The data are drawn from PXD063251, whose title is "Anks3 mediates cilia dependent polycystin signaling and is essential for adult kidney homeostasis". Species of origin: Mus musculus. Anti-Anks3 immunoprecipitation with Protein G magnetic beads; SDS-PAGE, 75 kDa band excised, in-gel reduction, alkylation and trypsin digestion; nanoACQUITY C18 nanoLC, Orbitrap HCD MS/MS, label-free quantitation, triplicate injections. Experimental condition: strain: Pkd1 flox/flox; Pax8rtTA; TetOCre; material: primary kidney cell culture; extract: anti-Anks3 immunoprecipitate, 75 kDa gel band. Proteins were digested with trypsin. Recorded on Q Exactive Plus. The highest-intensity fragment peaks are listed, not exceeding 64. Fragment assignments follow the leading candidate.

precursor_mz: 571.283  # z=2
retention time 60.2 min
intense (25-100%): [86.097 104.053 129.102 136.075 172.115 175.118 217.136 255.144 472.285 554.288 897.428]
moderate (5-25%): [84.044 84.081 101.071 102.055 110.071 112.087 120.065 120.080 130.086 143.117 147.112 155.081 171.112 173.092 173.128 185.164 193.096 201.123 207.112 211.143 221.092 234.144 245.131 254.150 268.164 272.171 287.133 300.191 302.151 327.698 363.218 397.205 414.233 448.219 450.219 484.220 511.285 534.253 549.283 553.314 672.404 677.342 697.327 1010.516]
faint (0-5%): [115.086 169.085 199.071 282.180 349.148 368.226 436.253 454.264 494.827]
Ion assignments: 147.112 y1 +K, 234.144 y2 +S, 450.219 y4 +TD, 549.283 y5 +V, 677.342 y6 +Q, 897.428 y8 +GY, 1010.516 y9 +L, 245.131 b2 +ML, 302.151 b3 +G, 129.102 y1-H2O, 130.086 y1-NH3, 217.136 a2, 349.148 int(GYQ), 448.219 int(GYQV), 84.044 Q-NH3 immonium, 84.081 K-NH3 immonium, 86.097 L/I immonium, 101.071 Q immonium, 104.053 M immonium, 136.075 Y immonium
ID: MLGYQVTDSK
P(correct): 0.99
Modified residues: none
Cleavages seen: 8 of 9
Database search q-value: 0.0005
Protein match: mRNA export factor GLE1 (Gle1, Q8R322)
Location: 551-560
Taxon: Mus musculus
Precursor neutral mass: 1140.551 Da